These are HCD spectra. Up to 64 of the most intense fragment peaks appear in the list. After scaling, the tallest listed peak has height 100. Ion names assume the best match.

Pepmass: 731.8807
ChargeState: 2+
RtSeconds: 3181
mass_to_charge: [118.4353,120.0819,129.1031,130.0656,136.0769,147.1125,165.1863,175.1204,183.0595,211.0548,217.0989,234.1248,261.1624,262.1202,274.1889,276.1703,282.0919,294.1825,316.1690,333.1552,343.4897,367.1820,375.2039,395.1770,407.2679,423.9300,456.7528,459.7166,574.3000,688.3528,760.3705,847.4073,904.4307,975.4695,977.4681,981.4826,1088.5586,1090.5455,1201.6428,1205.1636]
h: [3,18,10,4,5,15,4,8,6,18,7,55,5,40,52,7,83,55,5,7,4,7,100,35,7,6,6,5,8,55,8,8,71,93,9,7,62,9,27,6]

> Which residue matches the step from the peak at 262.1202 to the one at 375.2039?
The difference is 113.0837, which corresponds to leucine or isoleucine (L/I), residue mass 113.0841.

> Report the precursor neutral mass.
1461.747 Da, i.e. (m/z − 1.00728) × 2.

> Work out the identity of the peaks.
120.0819 is imm(F); 175.1204 is y_1; 234.1248 is a_2; 261.1624 is int. FL; 262.1202 is b_2; 274.1889 is y_2; 375.2039 is b_3; 574.3000 is y_5; 760.3705 is y_6; 847.4073 is y_7; 904.4307 is y_8; 975.4695 is y_9; 1088.5586 is y_10; 1201.6428 is y_11

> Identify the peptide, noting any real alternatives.
NFLIAGSWANDVR
ID confidence: almost certain

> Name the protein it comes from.
mRNA export factor RAE1 (RAE1, P78406), residues 55 to 67.